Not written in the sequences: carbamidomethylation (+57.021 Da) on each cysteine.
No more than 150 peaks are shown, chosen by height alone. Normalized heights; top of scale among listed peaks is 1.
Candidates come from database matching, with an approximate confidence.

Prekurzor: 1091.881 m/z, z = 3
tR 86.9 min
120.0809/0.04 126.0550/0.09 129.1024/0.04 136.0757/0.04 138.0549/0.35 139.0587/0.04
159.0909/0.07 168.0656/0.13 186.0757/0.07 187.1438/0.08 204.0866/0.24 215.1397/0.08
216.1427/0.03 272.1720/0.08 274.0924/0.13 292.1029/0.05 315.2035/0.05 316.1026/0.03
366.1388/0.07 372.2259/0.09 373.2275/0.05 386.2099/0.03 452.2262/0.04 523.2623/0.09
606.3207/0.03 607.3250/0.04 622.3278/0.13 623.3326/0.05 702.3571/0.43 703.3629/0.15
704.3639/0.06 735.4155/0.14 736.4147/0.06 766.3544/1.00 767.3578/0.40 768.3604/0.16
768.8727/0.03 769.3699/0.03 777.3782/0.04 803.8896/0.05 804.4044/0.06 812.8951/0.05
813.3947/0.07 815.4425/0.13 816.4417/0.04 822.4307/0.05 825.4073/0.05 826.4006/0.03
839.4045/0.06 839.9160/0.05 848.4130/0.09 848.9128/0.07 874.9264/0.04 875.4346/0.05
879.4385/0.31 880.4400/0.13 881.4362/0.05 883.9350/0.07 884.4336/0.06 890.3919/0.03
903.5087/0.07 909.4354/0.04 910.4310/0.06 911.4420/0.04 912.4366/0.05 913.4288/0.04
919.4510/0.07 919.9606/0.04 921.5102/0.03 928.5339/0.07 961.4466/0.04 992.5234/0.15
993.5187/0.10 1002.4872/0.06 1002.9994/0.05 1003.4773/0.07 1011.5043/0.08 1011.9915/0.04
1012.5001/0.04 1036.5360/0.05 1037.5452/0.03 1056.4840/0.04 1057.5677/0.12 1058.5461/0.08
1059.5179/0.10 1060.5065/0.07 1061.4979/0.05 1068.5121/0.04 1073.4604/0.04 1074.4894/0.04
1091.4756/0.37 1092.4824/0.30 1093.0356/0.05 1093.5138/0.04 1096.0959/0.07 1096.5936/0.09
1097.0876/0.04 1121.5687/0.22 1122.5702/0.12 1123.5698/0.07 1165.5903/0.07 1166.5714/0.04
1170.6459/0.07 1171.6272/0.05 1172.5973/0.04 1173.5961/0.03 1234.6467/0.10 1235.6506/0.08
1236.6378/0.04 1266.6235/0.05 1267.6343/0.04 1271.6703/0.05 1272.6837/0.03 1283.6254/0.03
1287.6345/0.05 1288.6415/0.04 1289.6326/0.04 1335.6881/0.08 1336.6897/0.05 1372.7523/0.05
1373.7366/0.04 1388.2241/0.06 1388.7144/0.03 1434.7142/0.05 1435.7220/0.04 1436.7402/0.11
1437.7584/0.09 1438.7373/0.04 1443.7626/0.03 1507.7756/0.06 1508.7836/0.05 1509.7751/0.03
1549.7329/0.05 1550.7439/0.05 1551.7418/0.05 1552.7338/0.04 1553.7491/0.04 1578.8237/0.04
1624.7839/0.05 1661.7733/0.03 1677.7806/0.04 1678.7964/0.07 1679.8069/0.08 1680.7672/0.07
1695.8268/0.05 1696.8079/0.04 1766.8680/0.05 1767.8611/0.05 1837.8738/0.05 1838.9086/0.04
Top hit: VSHQAVLSVDETGTEAAAATTLELIPYSM(+15.99)PR
Probability correct: 0.99
Modified residues: oxidation on M29 | Share of listed intensity explained: 58% | Backbone bonds with an ion: 20 of 30 | Taxon: Dicentrarchus labrax | Neutral mass: 3272.621 Da | Order not shown by the fragments: V1-Q4, S8-V9, G13-E15, P26-M29, P30-R31
Assignments: 272.1720 [y2], 766.3544 [y6], 879.4385 [y7], 992.5234 [y8], 1121.5687 [y9], 1234.6467 [y10], 1335.6881 [y11], 1436.7402 [y12], 1507.7756 [y13], 1578.8237 [y14], 452.2262 [b4], 523.2623 [b5], 622.3278 [b6], 735.4155 [b7], 921.5102 [b9], 1036.5360 [b10], 1165.5903 [b11], 1266.6235 [b12], 777.3782 [b15++], 1624.7839 [b16], 812.8951 [b16++], 1695.8268 [b17], 848.4130 [b17++], 1766.8680 [b18], 883.9350 [b18++], 1837.8738 [b19], 919.4510 [b19++], 702.3571 [y6-CH4SO], 815.4425 [y7-CH4SO], 1057.5677 [y9-CH4SO], 1170.6459 [y10-CH4SO], 1372.7523 [y12-CH4SO], 903.5087 [b9-H2O], 768.8727 [b15-NH3++], 803.8896 [b16-H2O++], 1677.7806 [b17-H2O], 1678.7964 [b17-NH3], 839.4045 [b17-H2O++], 874.9264 [b18-H2O++], 875.4346 [b18-NH3++], 910.4310 [b19-H2O++], 961.4466 [b20-NH3++], 1011.5043 [b21-H2O++], 1011.9915 [b21-NH3++], 1068.5121 [b22-NH3++], 187.1438 [internal TL-CO], 215.1397 [internal TL], 136.0757 [imm(Y)], 623.3326 [b6 isotope], 703.3629 [y6-CH4SO isotope], 704.3639 [y6-CH4SO 2nd isotope], 736.4147 [b7 isotope], 767.3578 [y6 isotope], 768.3604 [y6 2nd isotope], 769.3699 [b15-NH3++ isotope], 813.3947 [b16++ isotope], 816.4417 [y7-CH4SO isotope], 848.9128 [b17++ isotope], 880.4400 [y7 isotope], 881.4362 [y7 2nd isotope], 884.4336 [b18++ isotope], 919.9606 [b19++ isotope], 993.5187 [y8 isotope], 1012.5001 [b21-NH3++ isotope], 1037.5452 [b10 isotope], 1122.5702 [y9 isotope], 1123.5698 [y9 2nd isotope], 1235.6506 [y10 isotope], 1267.6343 [b12 isotope], 1336.6897 [y11 isotope], 1508.7836 [y13 isotope], 1509.7751 [y13 2nd isotope], 1679.8069 [b17-NH3 isotope], 1767.8611 [b18 isotope]

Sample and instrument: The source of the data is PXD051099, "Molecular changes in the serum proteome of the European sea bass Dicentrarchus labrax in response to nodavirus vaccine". Organism(s): Dicentrarchus labrax. The study characterises the serum proteome of European sea bass by shotgun proteomics and compares serum from fish vaccinated against red-spotted grouper nervous necrosis nodavirus (RGNNV) with serum from unvaccinated fish. The peptides result from digestion with trypsin. These spectra were measured on Orbitrap Exploris 480.